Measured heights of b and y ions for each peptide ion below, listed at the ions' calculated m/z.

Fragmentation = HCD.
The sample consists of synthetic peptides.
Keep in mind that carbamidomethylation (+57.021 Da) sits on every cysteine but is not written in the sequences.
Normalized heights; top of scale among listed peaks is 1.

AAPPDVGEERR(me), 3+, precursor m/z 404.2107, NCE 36
143.0815/0.120 <b(2)>
173.1215/0.080 <y(2)²⁺>
189.1346/0.380 <y(1)>
237.6428/0.130 <y(3)²⁺>
302.1641/0.010 <y(4)²⁺>
330.6748/0.050 <y(5)²⁺>
345.2357/0.050 <y(2)>
380.2090/1.000 <y(6)²⁺>
437.7225/0.250 <y(7)²⁺>
474.2783/0.030 <y(3)>
486.2489/0.860 <y(8)²⁺>
534.7753/0.100 <y(9)²⁺>
660.3423/0.060 <y(5)>
759.4108/0.040 <y(6)>
874.4377/0.030 <y(7)>
971.4905/0.010 <y(8)>

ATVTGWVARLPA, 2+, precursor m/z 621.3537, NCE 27
173.0921/0.190 <b(2)>
187.1077/1.000 <y(2)>
272.1605/0.080 <b(3)>
300.1918/0.190 <y(3)>
373.2082/0.280 <b(4)>
406.7425/0.030 <y(7)²⁺>
430.2296/0.080 <b(5)>
456.2929/0.230 <y(4)>
471.7614/0.270 <b(9)²⁺>
485.7771/0.080 <y(9)²⁺>
527.3300/0.660 <y(5)>
535.3113/0.090 <y(10)²⁺>
576.8298/0.050 <b(11)²⁺>
616.3090/0.110 <b(6)>
626.3984/0.720 <y(6)>
715.3774/0.070 <b(7)>
786.4145/0.030 <b(8)>
812.4777/0.490 <y(7)>
869.4992/0.810 <y(8)>
942.5156/0.240 <b(9)>
970.5469/0.800 <y(9)>
1055.5996/0.710 <b(10)>
1069.6152/0.110 <y(10)>

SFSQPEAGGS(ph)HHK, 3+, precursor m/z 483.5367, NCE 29
147.1128/0.080 <y(1)>
235.1077/0.430 <b(2)>
284.1717/0.080 <y(2)>
322.1397/0.050 <b(3)>
387.1581/0.060 <y(7)²⁺>
421.2306/0.030 <y(3)>
450.1983/0.040 <b(4)>
500.2058/1.000 <y(9)²⁺>
607.7512/0.140 <y(11)²⁺>
702.2719/0.110 <y(6)>
773.3090/0.180 <y(7)>
999.4044/0.370 <y(9)>

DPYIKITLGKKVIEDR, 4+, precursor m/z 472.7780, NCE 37
175.1190/1.000 <y(1)>
213.0870/0.153 <b(2)>
290.1459/0.357 <y(2)>
376.1503/0.265 <b(3)>
380.2216/0.163 <y(6)²⁺>
419.1885/0.377 <y(3)>
444.2691/0.245 <y(7)²⁺>
467.2926/0.122 <y(12)³⁺>
472.7762/0.469 <b(8)²⁺>
489.2344/0.092 <b(4)>
529.3218/0.296 <y(9)²⁺>
532.2725/0.694 <y(4)>
559.3417/0.082 <y(14)³⁺>
579.8457/0.531 <y(10)²⁺>
631.3409/0.755 <y(5)>
636.3877/0.510 <y(11)²⁺>
700.4352/0.521 <y(12)²⁺>
730.4134/0.061 <b(6)>
756.9772/0.051 <y(13)²⁺>
759.4359/0.428 <y(6)>
887.5309/0.051 <y(7)>
944.5452/0.204 <b(8)>
1057.6365/0.051 <y(9)>
1158.6841/0.061 <y(10)>

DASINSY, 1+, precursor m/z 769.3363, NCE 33
182.0812/0.100 <y(1)>
187.0713/0.400 <b(2)>
269.1132/0.250 <y(2)>
274.1034/1.000 <b(3)>
383.1561/0.180 <y(3)>
387.1874/0.080 <b(4)>
501.2303/0.040 <b(5)>
588.2624/0.080 <b(6)>

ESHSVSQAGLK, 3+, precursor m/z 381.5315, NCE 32
147.1128/0.840 <y(1)>
159.1128/0.070 <y(3)²⁺>
194.6314/0.060 <y(4)²⁺>
260.1969/0.230 <y(2)>
317.2183/0.760 <y(3)>
354.1408/0.190 <b(3)>
388.2554/1.000 <y(4)>
441.1729/0.200 <b(4)>
507.2724/0.010 <y(10)²⁺>
516.3140/0.110 <y(5)>
540.2413/0.070 <b(5)>
603.3461/0.210 <y(6)>
627.2733/0.090 <b(6)>
755.3318/0.020 <b(7)>
789.4465/0.050 <y(8)>

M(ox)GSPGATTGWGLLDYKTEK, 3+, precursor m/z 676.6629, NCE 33
147.1128/0.180 <y(1)>
205.0641/1.000 <b(2)>
276.1554/0.040 <y(2)>
292.0962/0.270 <b(3)>
377.2031/0.210 <y(3)>
392.1978/0.040 <y(6)²⁺>
448.7398/0.050 <y(7)²⁺>
505.2980/0.140 <y(4)>
517.2075/0.050 <b(6)>
533.7926/0.050 <y(9)²⁺>
626.8323/0.070 <y(10)²⁺>
655.3430/0.070 <y(11)²⁺>
668.3614/0.350 <y(5)>
756.3907/0.060 <y(13)²⁺>
776.3243/0.040 <b(9)>
783.3883/0.290 <y(6)>
791.9092/0.050 <y(14)²⁺>
820.4199/0.090 <y(15)²⁺>
868.9464/0.450 <y(16)²⁺>
896.4724/0.290 <y(7)>
912.4623/0.040 <y(17)²⁺>
1009.5565/0.080 <y(8)>
1019.4251/0.040 <b(11)>
1066.5779/0.390 <y(9)>
1252.6572/0.080 <y(10)>
1309.6787/0.150 <y(11)>
1410.7263/0.050 <y(12)>
1511.7740/0.040 <y(13)>

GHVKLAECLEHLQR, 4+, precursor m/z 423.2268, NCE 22
195.0876/0.500 <b(2)>
416.2616/0.500 <y(3)>
425.5485/0.500 <b(11)³⁺>
466.2504/0.250 <y(11)³⁺>
478.2426/0.500 <y(7)²⁺>
499.2732/1.000 <y(12)³⁺>
542.7639/0.500 <y(8)²⁺>
578.2824/0.500 <y(9)²⁺>
634.8244/0.500 <y(10)²⁺>

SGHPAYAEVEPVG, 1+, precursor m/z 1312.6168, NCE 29
272.1605/0.040 <y(3)>
282.1197/0.190 <b(3)>
379.1725/0.030 <b(4)>
450.2096/0.180 <b(5)>
613.2729/0.290 <b(6)>
684.3100/0.280 <b(7)>
813.3526/0.440 <b(8)>
912.4210/0.510 <b(9)>
1031.5044/0.140 <y(10)>
1041.4636/1.000 <b(10)>
1138.5164/0.050 <b(11)>
1168.5634/0.060 <y(11)>
1237.5848/0.160 <b(12)>

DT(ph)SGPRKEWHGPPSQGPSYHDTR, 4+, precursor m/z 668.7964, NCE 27
175.1190/0.050 <y(1)>
264.6299/0.130 <y(4)²⁺>
276.1666/1.000 <y(2)>
346.1616/0.060 <y(5)²⁺>
391.1936/0.100 <y(3)>
438.2039/0.320 <y(7)²⁺>
447.8776/0.120 <y(12)³⁺>
466.7147/0.200 <y(8)²⁺>
512.5710/0.130 <y(14)³⁺>
528.2525/0.270 <y(4)>
574.2599/0.120 <y(10)²⁺>
574.5975/0.220 <y(15)³⁺>
599.9283/0.100 <b(16)³⁺>
622.7864/0.380 <y(11)²⁺>
637.7693/0.230 <b(10)²⁺>
666.2800/0.150 <b(11)²⁺>
671.3127/0.460 <y(12)²⁺>
691.3158/0.180 <y(5)>
699.8235/0.450 <y(13)²⁺>
761.3307/0.150 <b(20)³⁺>
778.3478/0.140 <y(6)>
799.6730/0.460 <b(21)³⁺>
870.8781/0.080 <b(15)²⁺>
875.4006/0.180 <y(7)>
899.3889/0.130 <b(16)²⁺>
932.4221/0.240 <y(8)>

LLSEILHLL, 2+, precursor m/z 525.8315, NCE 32
132.1019/0.020 <y(1)>
227.1754/0.470 <b(2)>
245.1860/0.060 <y(2)>
314.2074/0.060 <b(3)>
382.2449/0.700 <y(3)>
403.7422/0.010 <b(7)²⁺>
443.2500/0.140 <b(4)>
460.2842/0.030 <b(8)²⁺>
495.3289/0.220 <y(4)>
556.3341/0.040 <b(5)>
608.4130/0.160 <y(5)>
737.4556/0.110 <y(6)>
806.4771/0.190 <b(7)>
824.4876/1.000 <y(7)>
919.5612/0.050 <b(8)>
937.5717/0.180 <y(8)>

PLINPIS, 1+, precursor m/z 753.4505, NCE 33
211.1441/1.000 <b(2)>
316.1867/0.540 <y(3)>
324.2282/0.330 <b(3)>
430.2296/0.280 <y(4)>
438.2711/0.690 <b(4)>
535.3239/0.260 <b(5)>